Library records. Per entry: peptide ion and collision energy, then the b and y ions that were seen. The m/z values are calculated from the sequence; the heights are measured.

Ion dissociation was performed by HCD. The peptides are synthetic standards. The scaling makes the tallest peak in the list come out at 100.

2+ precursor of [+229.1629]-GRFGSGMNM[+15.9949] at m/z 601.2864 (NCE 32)
166.05 24 y1
280.10 15 y2
324.19 3 b4²⁺
367.71 2 b5²⁺
396.22 5 b6²⁺
443.29 5 b2
461.74 17 b7²⁺
518.76 100 b8²⁺
647.38 2 b4
734.41 3 b5
791.44 8 b6
922.48 18 b7
1036.52 19 b8

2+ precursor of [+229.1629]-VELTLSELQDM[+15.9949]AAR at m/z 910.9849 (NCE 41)
175.12 65 y1
246.16 15 y2
317.19 27 y3
329.24 58 b1
458.28 100 b2
464.23 7 y4
571.37 43 b3
672.41 52 b4
785.50 25 b5
872.53 20 b6
1001.57 27 b7
1114.66 11 b8
1242.71 2 b9
1357.74 5 b10

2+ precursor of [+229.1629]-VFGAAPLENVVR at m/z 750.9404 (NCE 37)
175.12 51 y1
274.19 6 y2
329.24 87 b1
373.26 6 y3
413.74 1 y7²⁺
476.31 27 b2
487.30 39 y4
533.33 21 b3
604.37 45 b4
616.34 4 y5
675.40 100 b5
729.43 4 y6
772.46 3 b6
826.48 36 y7
885.54 16 b7
897.52 19 y8
968.55 12 y9
1014.58 16 b8
1025.57 43 y10
1128.63 18 b9
1172.64 95 y11
1227.69 7 b10

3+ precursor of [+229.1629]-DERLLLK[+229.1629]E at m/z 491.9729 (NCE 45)
148.06 6 y1
315.67 29 b3²⁺
345.20 100 b1
372.22 4 b4²⁺
428.76 8 b5²⁺
474.24 18 b2
485.30 5 b6²⁺
500.84 20 y6²⁺
505.32 41 y2
565.36 34 y7²⁺
618.40 29 y3
630.34 2 b3
731.49 13 y4
844.57 9 y5
969.59 2 b6

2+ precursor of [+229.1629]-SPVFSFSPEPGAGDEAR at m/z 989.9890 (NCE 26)
175.12 16 y1
246.16 34 y2
317.20 100 b1
375.20 53 y3
490.23 3 y4
513.32 29 b3
547.25 6 y5
618.28 3 y6
660.39 29 b4
675.31 1 y7
747.42 20 b5
772.36 97 y8
831.89 23 y16²⁺
894.49 26 b6
998.45 41 y10
1085.49 29 y11
1207.62 58 b9
1232.55 14 y12
1319.59 22 y13
1361.69 2 b11
1432.73 3 b12
1466.65 15 y14
1489.75 1 b13
1565.72 2 y15
1604.78 13 b14
1662.78 34 y16
1733.82 6 b15
1804.86 3 b16

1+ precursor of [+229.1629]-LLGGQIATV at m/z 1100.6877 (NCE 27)
343.25 21 b1
456.34 38 b2
513.36 16 b3
570.38 12 b4
698.44 73 b5
758.44 8 y8
811.52 100 b6
882.56 85 b7
983.61 54 b8

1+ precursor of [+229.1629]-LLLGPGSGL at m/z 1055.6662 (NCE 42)
132.10 1 y1
189.12 2 y2
276.16 1 y3
343.25 100 b1
430.23 4 y5
456.34 49 b2
487.25 2 y6
569.42 8 b3
626.44 4 b4

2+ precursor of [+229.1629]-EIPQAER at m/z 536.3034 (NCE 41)
175.12 70 y1
359.21 71 b1
375.20 4 y3
472.30 100 b2
600.31 34 y5
697.41 24 b4
713.39 22 y6
768.45 6 b5
897.49 15 b6

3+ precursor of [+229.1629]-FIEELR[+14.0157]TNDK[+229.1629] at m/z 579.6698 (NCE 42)
376.28 100 y1
377.24 54 b1
490.32 38 b2
491.30 34 y2
495.30 69 y6²⁺
516.31 5 b6²⁺
559.82 14 y7²⁺
605.35 33 y3
619.37 63 b3
623.85 4 b8²⁺
624.34 12 y8²⁺
680.89 25 y9²⁺
681.37 41 b9²⁺
706.39 55 y4
748.41 91 b4
861.49 19 b5
1360.76 3 y9

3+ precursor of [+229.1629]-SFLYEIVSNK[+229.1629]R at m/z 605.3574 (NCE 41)
175.12 38 y1
266.69 6 y2²⁺
317.20 32 b1
323.71 3 y3²⁺
367.23 6 y4²⁺
416.76 6 y5²⁺
464.27 50 b2
473.31 32 y6²⁺
532.38 3 y2
537.83 6 y7²⁺
577.35 93 b3
619.36 14 y8²⁺
646.42 5 y3
675.90 12 y9²⁺
733.45 22 y4
740.42 56 b4
749.43 14 y10²⁺
820.48 20 b10²⁺
832.52 25 y5
869.46 100 b5
945.60 17 y6
982.54 23 b6
1074.65 19 y7
1081.61 13 b7
1168.65 2 b8
1237.71 23 y8
1282.69 3 b9
1350.79 6 y9

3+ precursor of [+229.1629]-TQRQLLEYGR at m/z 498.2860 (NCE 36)
175.12 48 y1
232.14 10 y2
308.19 48 b3²⁺
319.17 2 y5²⁺
331.22 14 b1
372.22 15 b4²⁺
395.20 76 y3
428.76 22 b5²⁺
459.28 19 b2
485.31 25 b6²⁺
517.79 4 y8²⁺
524.25 57 y4
549.83 100 b7²⁺
581.82 10 y9²⁺
615.38 13 b3
631.36 21 b8²⁺
637.33 69 y5
659.87 36 b9²⁺
750.41 38 y6
856.52 2 b5
878.47 29 y7
969.60 2 b6
1098.65 5 b7

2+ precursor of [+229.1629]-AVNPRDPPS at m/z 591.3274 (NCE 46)
203.10 53 y2
300.16 53 y3
301.21 46 b1
384.24 27 b5²⁺
400.28 48 b2
415.18 3 y4
441.75 35 b6²⁺
514.32 100 b3
611.37 9 b4
668.34 12 y6
767.47 3 b5
782.38 3 y7
881.45 5 y8